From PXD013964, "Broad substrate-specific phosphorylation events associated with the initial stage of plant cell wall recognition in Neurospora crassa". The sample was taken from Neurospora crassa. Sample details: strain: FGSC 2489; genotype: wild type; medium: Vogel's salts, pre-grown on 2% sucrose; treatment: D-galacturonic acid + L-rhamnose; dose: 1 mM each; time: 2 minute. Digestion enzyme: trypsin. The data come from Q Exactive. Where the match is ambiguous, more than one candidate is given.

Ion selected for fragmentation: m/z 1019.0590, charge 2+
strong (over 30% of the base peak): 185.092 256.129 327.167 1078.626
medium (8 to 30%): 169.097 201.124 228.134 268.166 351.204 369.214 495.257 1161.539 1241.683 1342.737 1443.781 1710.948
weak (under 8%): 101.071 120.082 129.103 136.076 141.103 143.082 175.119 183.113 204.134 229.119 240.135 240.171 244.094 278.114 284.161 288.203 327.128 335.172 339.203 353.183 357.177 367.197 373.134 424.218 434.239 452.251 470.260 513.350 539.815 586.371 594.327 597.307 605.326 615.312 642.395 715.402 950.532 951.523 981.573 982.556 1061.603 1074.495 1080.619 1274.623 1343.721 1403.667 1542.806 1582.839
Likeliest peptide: (ac)-AAAAPAVTTYPPLEERPLK (high, 99%)
PTMs: acetylation on the N-terminus
Molecular formula: C93H149N23O28
Error: +4.5 ppm
Organism: Neurospora crassa
Precursor neutral mass: 2036.103 Da
Marked peaks: y1-H2O (129.103) | Imm-Y (136.076) | int. AP-CO (141.103) | int. AA (143.082) | int. AP (169.097) | int. VT-H2O (183.113) | b2 (185.092) | int. VT (201.124) | a3 (228.134) | int. AAP (240.135) | b3 (256.129) | int. PAV (268.166) | b4 (327.167) | int. APAV (339.203) | int. PAVT (369.214) | b5 (424.218) | int. PAVTT (470.260) | b6 (495.257) | y4 (513.350) | y9++ (539.815) | b7 (594.327) | y5 (642.395) | y8 (981.573) | y9-NH3 (1061.603) | y9 (1078.626) | y10 (1241.683) | y11 (1342.737) | y12 (1443.781) | y15 (1710.948)